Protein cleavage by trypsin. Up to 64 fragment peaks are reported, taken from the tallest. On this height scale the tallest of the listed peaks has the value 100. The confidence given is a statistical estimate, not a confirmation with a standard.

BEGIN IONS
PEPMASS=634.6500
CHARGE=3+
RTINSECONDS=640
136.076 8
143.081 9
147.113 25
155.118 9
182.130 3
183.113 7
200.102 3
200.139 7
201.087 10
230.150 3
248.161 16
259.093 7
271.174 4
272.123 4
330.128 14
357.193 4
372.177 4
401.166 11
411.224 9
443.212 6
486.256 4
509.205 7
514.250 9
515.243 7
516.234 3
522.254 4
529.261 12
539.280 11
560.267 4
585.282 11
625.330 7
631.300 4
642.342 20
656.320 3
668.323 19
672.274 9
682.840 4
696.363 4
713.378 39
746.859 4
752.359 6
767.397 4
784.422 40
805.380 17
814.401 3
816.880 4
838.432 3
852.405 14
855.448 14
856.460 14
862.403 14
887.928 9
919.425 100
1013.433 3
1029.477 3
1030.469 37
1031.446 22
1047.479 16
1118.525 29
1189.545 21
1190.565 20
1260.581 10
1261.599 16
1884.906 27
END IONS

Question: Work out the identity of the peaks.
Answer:
147.113: y1
248.161: y2
411.224: y3
539.280: y4
668.323: y5
805.380: y6
862.403: y7
919.425: y8
1047.479: y9
1118.525: y10
1189.545: y11
1260.581: y12
200.139: b2
271.174: b3
529.261: b5
642.342: b6
713.378: b7
357.193: b7^2
784.422: b8
855.448: b9
230.150: y2-H2O
522.254: y4-NH3
1029.477: y9-H2O
1030.469: y9-NH3
515.243: y9-H2O^2
182.130: b2-H2O
183.113: b2-NH3
696.363: b7-NH3
767.397: b8-NH3
838.432: b9-NH3
143.081: AA internal
200.102: AQ internal
201.087: AE internal
259.093: EE internal
272.123: AAE internal
330.128: AEE internal
372.177: EEL internal
401.166: AAEE internal
443.212: AEEL internal
136.076: imm Y

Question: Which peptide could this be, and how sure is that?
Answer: KAAEELAAAQGGHEQYTK (confidence 99%)

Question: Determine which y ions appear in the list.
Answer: y1, y2, y3, y4, y5, y6, y7, y8, y9, y10, y11 and y12.

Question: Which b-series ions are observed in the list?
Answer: b2, b3, b5, b6, b7, b8 and b9.

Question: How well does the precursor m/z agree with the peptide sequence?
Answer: The calculated m/z is 634.6499, so the error is +0.1 ppm.

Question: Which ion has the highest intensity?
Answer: What appears at m/z 919.425 is y8, namely the last 8 residues (GGHEQYTK), charge 1+.